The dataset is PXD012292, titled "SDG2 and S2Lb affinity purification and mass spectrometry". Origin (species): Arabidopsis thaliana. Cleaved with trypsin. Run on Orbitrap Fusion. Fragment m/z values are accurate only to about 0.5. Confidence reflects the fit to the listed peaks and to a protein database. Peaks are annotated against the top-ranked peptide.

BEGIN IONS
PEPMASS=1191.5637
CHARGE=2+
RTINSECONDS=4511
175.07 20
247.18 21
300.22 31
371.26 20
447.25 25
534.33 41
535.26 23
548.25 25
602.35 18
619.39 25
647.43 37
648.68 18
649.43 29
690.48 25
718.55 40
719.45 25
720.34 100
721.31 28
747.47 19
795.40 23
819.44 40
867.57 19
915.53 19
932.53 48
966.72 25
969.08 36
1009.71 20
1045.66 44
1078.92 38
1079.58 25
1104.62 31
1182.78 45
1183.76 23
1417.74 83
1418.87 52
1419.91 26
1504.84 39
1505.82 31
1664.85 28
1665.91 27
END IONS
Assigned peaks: b3 = 300.22; b5 = 534.33; y6 = 548.25; a6 = 619.39; b6 = 647.43; y7 = 649.43; a7 = 690.48; b7 = 718.55; y8 = 720.34; y8 isotope = 721.31; y9 = 819.44; y10-NH3 = 915.53; y10 = 932.53; y12 = 1104.62; precursor-H2O++ = 1182.78; y15 = 1417.74; y15 isotope = 1418.87; y16 = 1504.84; y16 isotope = 1505.82; y17 = 1664.85; y17 isotope = 1665.91
Peptide matches:
  GELYALAC[+57.0215]SPTDATLVATGGGDDK: 99%
Modified residues: carbamidomethylation on C8
Formula: C100H160N26O39S
Error: +3.0 ppm
Matched intensity: 64%
Observed mass: 2381.113 Da
Residues whose order the peaks leave open: G1-L3, Y4-A5, P10-D12, A13-T14, G19-K24